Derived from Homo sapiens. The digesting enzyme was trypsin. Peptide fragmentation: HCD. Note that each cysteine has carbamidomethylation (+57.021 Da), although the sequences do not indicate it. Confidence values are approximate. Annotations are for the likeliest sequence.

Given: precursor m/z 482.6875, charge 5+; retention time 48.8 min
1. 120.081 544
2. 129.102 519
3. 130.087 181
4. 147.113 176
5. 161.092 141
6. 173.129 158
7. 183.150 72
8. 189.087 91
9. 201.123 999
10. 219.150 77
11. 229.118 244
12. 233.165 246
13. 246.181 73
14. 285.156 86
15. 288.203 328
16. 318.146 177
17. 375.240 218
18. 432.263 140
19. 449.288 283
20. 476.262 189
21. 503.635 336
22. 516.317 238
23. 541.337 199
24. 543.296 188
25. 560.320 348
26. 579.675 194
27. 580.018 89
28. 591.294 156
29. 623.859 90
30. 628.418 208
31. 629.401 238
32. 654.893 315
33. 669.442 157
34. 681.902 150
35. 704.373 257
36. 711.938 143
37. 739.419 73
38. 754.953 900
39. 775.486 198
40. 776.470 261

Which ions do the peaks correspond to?
y1 +K 147.113, y2 +V 246.181, y6 739.419, y11++ 654.893, y13++ +SI 754.953, y13+++ 503.635, y14+++ +I 541.337, y15+++ +D 579.675, b3 +KFV 375.240, b4 +G 432.263, b5 +Q 560.320, y1-H2O 129.102, y1-NH3 130.087, b5-NH3 543.296, b14-H2O++ 776.470, TS-CO internal 161.092, IS-CO internal 173.129, TS internal 189.087, IS internal 201.123, LD internal 229.118, VGQ internal 285.156, Imm-F 120.081

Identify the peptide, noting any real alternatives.
#1 KFVGQLDISIARLKTSMKFVK [very strong]

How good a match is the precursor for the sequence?
theoretical_mz=482.6868; error=+1.4 ppm.

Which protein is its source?
Collectin-10 (COLEC10, Q9Y6Z7), residues 126 to 146.

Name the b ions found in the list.
b3, b4 and b5.

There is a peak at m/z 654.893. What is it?
For m/z 654.893, the assignment is y11++: the last 11 residues (ARLKTSMKFVK), charge 2+.